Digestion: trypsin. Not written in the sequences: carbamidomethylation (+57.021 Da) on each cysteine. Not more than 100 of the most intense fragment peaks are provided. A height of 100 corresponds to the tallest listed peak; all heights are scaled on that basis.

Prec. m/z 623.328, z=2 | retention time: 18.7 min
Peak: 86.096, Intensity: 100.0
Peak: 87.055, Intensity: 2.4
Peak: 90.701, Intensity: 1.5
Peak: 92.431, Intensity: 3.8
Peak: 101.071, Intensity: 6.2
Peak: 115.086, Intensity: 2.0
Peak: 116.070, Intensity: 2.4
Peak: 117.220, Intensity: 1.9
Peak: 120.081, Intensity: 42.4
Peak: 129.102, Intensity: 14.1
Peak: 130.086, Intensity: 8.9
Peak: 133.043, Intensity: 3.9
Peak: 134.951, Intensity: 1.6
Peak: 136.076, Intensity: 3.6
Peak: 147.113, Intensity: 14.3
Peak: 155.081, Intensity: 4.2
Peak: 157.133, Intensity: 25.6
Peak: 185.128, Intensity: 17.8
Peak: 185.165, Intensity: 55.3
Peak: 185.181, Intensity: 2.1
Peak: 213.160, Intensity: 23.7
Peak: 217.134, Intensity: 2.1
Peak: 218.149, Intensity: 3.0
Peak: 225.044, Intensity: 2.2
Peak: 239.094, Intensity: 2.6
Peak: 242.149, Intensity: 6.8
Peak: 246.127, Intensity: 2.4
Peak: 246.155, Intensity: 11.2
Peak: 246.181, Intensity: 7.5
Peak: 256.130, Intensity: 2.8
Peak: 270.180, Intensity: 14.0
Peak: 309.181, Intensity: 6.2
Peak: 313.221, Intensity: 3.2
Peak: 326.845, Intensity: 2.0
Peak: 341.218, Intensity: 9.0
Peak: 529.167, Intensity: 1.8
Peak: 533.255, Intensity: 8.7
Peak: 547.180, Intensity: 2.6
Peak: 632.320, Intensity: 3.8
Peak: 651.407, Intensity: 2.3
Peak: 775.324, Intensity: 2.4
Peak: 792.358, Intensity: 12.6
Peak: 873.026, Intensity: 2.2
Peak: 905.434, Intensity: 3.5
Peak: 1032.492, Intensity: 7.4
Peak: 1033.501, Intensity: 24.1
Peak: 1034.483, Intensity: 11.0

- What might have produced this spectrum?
  VLGAICVGDDVK
P(correct): 99%

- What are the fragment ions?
  147.11 → y1
246.18 → y2
533.26 → y5
632.32 → y6
792.36 → y7
905.43 → y8
1033.50 → y10
213.16 → b2
270.18 → b3
341.22 → b4
129.10 → y1-18
130.09 → y1-17
775.32 → y7-17
185.17 → a2
313.22 → a4
157.13 → int(AI-28)
185.13 → int(AI)
242.15 → int(LGA)
86.10 → imm. L/I
133.04 → imm. C(cam)

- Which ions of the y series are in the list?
  y1, y2, y5, y6, y7, y8 and y10.

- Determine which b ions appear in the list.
  b2, b3 and b4.